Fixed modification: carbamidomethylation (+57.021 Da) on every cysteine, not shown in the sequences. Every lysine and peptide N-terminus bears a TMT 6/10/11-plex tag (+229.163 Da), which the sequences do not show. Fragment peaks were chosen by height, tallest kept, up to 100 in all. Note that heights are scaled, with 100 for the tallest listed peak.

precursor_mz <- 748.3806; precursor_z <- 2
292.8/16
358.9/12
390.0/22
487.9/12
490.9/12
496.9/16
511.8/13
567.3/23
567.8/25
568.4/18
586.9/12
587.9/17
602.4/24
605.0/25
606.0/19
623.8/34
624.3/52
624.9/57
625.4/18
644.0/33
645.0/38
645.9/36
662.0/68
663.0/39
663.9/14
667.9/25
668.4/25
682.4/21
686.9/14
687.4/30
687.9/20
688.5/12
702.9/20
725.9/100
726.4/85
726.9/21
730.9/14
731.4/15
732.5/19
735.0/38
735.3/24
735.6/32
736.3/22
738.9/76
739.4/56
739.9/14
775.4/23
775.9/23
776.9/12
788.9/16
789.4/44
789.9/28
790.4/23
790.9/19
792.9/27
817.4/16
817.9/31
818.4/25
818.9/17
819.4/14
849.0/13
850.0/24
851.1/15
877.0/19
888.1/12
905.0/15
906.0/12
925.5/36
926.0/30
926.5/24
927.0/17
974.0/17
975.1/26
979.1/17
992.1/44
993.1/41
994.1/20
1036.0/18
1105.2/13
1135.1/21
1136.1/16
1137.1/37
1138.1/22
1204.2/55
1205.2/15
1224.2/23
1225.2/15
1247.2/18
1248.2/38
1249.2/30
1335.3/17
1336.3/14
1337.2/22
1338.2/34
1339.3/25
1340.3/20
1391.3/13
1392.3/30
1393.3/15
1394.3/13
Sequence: ETWFWSGTPR [35%]
Neutral mass: 1494.747 Da
Peak assignments: 739.4 parent-H2O^2, 775.4 b4-H2O

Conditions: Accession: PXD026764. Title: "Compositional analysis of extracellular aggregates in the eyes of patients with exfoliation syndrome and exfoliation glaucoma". The sample derives from Homo sapiens. Recorded for this sample: material: lens capsule; fraction: 29% acetonitrile elution step. The protease here was trypsin. Instrument: Orbitrap Fusion, CID. Fragment masses are of low resolution, good to about 0.5 m/z.